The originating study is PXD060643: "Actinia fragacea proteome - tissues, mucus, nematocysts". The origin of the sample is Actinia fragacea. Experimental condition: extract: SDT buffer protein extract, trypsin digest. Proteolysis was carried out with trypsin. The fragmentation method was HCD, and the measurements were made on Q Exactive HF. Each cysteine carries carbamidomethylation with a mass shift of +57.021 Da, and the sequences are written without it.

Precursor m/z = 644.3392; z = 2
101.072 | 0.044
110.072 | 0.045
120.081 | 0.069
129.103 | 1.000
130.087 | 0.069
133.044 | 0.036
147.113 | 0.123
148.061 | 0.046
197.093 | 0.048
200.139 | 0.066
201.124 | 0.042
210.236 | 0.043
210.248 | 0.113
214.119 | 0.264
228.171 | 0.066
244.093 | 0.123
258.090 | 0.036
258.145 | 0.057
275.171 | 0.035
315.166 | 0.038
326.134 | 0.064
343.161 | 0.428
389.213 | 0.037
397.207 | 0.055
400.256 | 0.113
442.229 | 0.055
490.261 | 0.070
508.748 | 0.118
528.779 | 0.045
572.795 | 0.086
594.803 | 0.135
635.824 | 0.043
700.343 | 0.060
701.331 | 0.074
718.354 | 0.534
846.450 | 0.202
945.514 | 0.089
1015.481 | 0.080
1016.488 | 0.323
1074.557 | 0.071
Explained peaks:
- y1 +K, 147.113
- y2 +Q, 275.171
- y3 +N, 389.213
- y4 +T, 490.261
- y6 +PM, 718.354
- y7 +K, 846.450
- y8 +V, 945.514
- y9 +E, 1074.557
- y10^2 +N, 594.803
- b2 +VN, 214.119
- b3 +E, 343.161
- b4 +V, 442.229
- y1-H2O, 129.103
- y1-NH3, 130.087
- y2-NH3, 258.145
- y6-H2O, 700.343
- y6-NH3, 701.331
- y9-H2O^2, 528.779
- b2-NH3, 197.093
- b3-NH3, 326.134
- a3, 315.166
- precursor-NH3^2, 635.824
- internal VK, 228.171
- internal NE, 244.093
- Imm-Q, 101.072
Assignment: VNEVKPMTNQK
Chance of being right: 0.99
Modifications: none
Elemental formula: C54H94N16O18S
Theoretical neutral mass: 1286.6653 Da
Protein match: Bleomycin hydrolase (LOC116295917, A0A6P8I4L2)
Location: 63-73
Neutral mass: 1286.664 Da